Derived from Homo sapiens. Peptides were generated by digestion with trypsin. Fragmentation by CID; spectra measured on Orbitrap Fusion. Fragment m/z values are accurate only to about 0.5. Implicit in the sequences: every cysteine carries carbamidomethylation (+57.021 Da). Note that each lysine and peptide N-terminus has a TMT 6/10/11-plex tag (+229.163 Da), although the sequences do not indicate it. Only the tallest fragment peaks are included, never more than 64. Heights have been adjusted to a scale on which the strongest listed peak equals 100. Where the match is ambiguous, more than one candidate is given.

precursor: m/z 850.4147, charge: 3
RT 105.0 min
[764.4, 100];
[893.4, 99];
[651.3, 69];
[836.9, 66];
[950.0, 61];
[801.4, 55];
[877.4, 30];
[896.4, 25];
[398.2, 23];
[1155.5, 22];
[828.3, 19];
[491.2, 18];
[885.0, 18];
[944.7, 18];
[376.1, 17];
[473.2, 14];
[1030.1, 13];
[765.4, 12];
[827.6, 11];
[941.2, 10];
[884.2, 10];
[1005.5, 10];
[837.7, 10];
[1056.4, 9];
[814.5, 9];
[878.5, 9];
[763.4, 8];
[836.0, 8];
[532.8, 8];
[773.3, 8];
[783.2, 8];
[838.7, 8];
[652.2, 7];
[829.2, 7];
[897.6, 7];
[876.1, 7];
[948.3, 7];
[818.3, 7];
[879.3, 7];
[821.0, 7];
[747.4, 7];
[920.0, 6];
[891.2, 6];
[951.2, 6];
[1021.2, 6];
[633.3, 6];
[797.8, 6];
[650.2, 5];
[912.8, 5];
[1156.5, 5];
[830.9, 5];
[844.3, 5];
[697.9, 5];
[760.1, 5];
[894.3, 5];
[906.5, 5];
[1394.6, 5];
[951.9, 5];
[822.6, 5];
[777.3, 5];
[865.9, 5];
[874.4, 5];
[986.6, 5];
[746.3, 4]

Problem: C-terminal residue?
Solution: Lysine, i.e. K.

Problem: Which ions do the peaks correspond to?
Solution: y1 at 376.1, y2 at 491.2, y3 at 651.3, y4 at 764.4, y5 at 877.4, y7 at 1005.5, y10 at 1394.6, y10++ at 697.9, y12++ at 827.6, b2 at 398.2, b6 at 896.4, b7 at 1056.4, b8 at 1155.5, b12++ at 801.4, b13++ at 836.9, b14++ at 893.4, b15++ at 950.0, b16++ at 1030.1, y2-H2O at 473.2, y3-H2O at 633.3, y4-H2O at 746.3, y12-H2O++ at 818.3, b15-H2O++ at 941.2, b13-H2O++ or b13-NH3++ at 828.3, y13++ or b14-H2O++ at 884.2, y3 M+1 at 652.2, y4 M+1 at 765.4, y5 M+1 at 878.5, b6 M+1 at 897.6, b8 M+1 at 1156.5

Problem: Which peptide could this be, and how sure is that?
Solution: PAPCQICVCDNGAILCDK, 99%

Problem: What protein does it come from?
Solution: Collagen alpha-2(V) chain (COL5A2, P05997), residues 56 to 73.